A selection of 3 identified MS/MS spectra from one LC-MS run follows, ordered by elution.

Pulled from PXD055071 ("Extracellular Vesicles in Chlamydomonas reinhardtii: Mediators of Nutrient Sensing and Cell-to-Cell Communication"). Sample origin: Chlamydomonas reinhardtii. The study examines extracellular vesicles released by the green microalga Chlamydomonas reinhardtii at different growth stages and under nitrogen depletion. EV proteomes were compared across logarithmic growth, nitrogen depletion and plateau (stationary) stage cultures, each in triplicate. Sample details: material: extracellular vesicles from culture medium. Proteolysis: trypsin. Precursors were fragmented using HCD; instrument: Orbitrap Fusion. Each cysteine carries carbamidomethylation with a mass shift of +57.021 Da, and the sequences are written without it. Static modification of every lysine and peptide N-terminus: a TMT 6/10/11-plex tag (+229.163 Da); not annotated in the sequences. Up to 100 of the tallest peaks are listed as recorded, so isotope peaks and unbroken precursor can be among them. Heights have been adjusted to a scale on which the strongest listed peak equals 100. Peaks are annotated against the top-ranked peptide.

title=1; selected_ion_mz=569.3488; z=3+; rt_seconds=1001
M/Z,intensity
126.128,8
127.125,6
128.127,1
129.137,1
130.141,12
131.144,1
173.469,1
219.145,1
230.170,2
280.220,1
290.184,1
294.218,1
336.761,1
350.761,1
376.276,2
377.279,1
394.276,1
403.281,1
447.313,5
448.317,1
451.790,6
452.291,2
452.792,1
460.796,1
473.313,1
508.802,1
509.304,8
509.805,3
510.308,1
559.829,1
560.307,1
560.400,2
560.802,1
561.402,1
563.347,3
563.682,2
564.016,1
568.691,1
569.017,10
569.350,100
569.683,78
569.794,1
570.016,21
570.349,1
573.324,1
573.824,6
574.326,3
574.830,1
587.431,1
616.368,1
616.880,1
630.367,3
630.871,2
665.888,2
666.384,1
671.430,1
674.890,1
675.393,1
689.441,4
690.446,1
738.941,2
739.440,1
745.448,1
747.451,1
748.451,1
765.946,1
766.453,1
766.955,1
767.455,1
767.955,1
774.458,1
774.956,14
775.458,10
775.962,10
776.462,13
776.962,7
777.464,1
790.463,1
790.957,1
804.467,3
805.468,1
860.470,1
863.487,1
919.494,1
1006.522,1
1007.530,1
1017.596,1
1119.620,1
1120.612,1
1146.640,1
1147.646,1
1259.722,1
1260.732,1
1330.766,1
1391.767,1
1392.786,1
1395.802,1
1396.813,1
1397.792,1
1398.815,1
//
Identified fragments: 376.276 -> y1, 447.313 -> y2, 560.400 -> y3, 689.441 -> y4, 804.467 -> y5, 919.494 -> y6, 1006.522 -> y7, 1119.620 -> y8, 560.307 -> y8(2+), 587.431 -> b1, 294.218 -> b1(2+), 350.761 -> b2(2+), 394.276 -> b3(2+), 451.790 -> b4(2+), 1017.596 -> b5, 509.304 -> b5(2+), 1146.640 -> b6, 573.824 -> b6(2+), 1259.722 -> b7, 630.367 -> b7(2+), 1330.766 -> b8, 665.888 -> b8(2+), 671.430 -> y4-H2O, 563.347 -> parent-H2O(3+), 569.350 -> parent(3+), 230.170 -> intact tag, 126.128 -> reporter ion, 127.125 -> reporter ion, 128.127 -> reporter ion, 129.137 -> reporter ion, 130.141 -> reporter ion, 131.144 -> reporter ion, 377.279 -> y1+i, 448.317 -> y2+i, 452.291 -> b4(2+)+i, 452.792 -> b4(2+)+2i, 509.805 -> b5(2+)+i, 510.308 -> b5(2+)+2i, 561.402 -> y3+i, 563.682 -> parent-H2O(3+)+i, 564.016 -> parent-H2O(3+)+2i, 569.683 -> parent(3+)+i, 570.016 -> parent(3+)+2i, 570.349 -> parent(3+)+3i, 574.326 -> b6(2+)+i, 574.830 -> b6(2+)+2i, 630.871 -> b7(2+)+i, 666.384 -> b8(2+)+i, 690.446 -> y4+i, 805.468 -> y5+i, 1007.530 -> y7+i, 1147.646 -> b6+i, 1260.732 -> b7+i
Ranking:
  KLSDDEIAK | 0.99
Molecular formula: C67[13C]12H135N14[15N]3O23; Share of listed intensity explained: 77%; Taxon: Chlamydomonas reinhardtii; Precursor neutral mass: 1705.025 Da

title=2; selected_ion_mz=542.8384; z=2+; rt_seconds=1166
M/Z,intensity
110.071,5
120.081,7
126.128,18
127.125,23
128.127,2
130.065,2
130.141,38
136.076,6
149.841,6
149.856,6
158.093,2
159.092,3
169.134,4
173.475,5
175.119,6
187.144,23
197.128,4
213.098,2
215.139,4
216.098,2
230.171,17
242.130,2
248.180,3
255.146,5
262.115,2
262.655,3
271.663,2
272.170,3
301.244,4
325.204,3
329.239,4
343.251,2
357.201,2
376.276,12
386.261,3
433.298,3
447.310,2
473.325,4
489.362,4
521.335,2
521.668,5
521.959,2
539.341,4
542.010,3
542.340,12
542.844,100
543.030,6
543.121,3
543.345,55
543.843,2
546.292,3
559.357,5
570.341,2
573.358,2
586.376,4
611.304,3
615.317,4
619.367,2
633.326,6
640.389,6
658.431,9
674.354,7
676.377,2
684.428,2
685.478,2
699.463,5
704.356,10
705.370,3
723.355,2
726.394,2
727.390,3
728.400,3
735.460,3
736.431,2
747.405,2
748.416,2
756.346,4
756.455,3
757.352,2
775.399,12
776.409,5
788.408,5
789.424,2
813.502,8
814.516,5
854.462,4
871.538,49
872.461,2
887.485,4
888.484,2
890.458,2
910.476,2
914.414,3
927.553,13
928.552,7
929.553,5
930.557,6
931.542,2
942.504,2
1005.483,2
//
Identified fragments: 175.119 -> y1, 272.170 -> y2, 329.239 -> b1, 386.261 -> b2, 586.376 -> b4, 699.463 -> b5, 813.502 -> b6, 158.093 -> y1-NH3, 255.146 -> y2-NH3, 301.244 -> a1, 230.171 -> intact tag, 126.128 -> reporter ion, 127.125 -> reporter ion, 128.127 -> reporter ion, 130.141 -> reporter ion
Ranking:
  VGSILNPR | 0.90
Molecular formula: C45[13C]4H86N13[15N]O13; Share of listed intensity explained: 21%; Taxon: Chlamydomonas reinhardtii; Precursor neutral mass: 1083.662 Da

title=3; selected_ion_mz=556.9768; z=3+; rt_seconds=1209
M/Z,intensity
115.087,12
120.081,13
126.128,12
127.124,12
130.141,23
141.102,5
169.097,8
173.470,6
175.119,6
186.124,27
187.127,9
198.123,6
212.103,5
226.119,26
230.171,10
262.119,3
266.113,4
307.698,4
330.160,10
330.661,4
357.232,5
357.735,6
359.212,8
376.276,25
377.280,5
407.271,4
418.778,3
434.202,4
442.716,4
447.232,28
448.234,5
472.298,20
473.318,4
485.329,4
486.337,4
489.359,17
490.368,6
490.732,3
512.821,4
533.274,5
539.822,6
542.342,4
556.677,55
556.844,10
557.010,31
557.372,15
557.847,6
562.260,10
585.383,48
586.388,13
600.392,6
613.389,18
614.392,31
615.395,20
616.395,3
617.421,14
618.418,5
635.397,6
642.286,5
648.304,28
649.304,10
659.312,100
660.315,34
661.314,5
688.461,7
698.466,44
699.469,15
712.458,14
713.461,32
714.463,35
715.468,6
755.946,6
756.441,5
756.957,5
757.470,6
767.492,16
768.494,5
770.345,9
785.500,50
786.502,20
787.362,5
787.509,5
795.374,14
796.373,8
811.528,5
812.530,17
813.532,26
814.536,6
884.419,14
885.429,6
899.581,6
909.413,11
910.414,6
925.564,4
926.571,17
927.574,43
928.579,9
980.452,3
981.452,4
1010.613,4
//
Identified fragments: 175.119 -> y1, 447.232 -> y4, 562.260 -> y5, 659.312 -> y6, 330.160 -> y6(2+), 884.419 -> y8, 442.716 -> y8(2+), 359.212 -> b1, 472.298 -> b2, 585.383 -> b3, 698.466 -> b4, 785.500 -> b5, 1010.613 -> b7, 642.286 -> y6-NH3, 770.345 -> y7-NH3, 434.202 -> y8-NH3(2+), 767.492 -> b5-H2O, 230.171 -> intact tag, 126.128 -> reporter ion, 127.124 -> reporter ion, 130.141 -> reporter ion, 330.661 -> y6(2+)+i, 448.234 -> y4+i, 586.388 -> b3+i, 660.315 -> y6+i, 661.314 -> y6+2i, 699.469 -> b4+i, 768.494 -> b5-H2O+i, 786.502 -> b5+i, 787.509 -> b5+2i, 885.429 -> y8+i
Ranking:
  EILLSPQPDGSQR | 0.99
Molecular formula: C69[13C]4H122N19[15N]O24; Share of listed intensity explained: 41%; Taxon: Chlamydomonas reinhardtii; Precursor neutral mass: 1667.909 Da